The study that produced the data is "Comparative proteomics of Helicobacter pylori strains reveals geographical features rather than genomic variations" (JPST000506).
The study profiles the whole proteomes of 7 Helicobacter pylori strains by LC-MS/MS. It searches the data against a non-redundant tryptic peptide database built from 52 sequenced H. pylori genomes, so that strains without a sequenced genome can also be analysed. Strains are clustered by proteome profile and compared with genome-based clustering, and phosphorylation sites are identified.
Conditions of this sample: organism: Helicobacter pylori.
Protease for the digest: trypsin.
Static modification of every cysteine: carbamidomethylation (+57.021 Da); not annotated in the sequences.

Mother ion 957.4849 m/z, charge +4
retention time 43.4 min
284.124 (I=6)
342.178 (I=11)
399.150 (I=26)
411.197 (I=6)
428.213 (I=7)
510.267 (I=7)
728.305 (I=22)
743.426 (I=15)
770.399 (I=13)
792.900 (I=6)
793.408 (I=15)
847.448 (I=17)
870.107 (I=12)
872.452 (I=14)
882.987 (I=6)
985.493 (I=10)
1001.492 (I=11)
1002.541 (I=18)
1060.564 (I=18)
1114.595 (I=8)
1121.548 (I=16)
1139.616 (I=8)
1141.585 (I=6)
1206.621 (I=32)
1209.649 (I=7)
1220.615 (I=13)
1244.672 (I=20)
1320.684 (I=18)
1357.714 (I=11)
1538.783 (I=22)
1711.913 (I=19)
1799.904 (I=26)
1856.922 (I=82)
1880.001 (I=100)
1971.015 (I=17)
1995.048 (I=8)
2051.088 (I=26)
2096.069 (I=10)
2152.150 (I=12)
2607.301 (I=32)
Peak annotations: 1139.616 (y10), 1357.714 (y12 +FA), 1711.913 (y16), 1880.001 (y18 +PA), 2096.069 (y20 +TD), 2607.301 (y25), 1121.548 (b11), 1220.615 (b12 +V), 872.452 (y8-NH3), 847.448 (y16-H2O(2+)), 284.124 (internal-PAD), 399.150 (internal-PADD)
Potential peptides:
1. N[+0.9840]GSITSVQAVYVPADDLTDPAPASVFAHLDATTVLNR - 0.65
2. NGSITSVQ[+0.9840]AVYVPADDLTDPAPASVFAHLDATTVLNR - 0.20
3. none of these - 0.15
Protein match: ATP synthase subunit beta (atpD, P55988); Protein's organism: Helicobacter pylori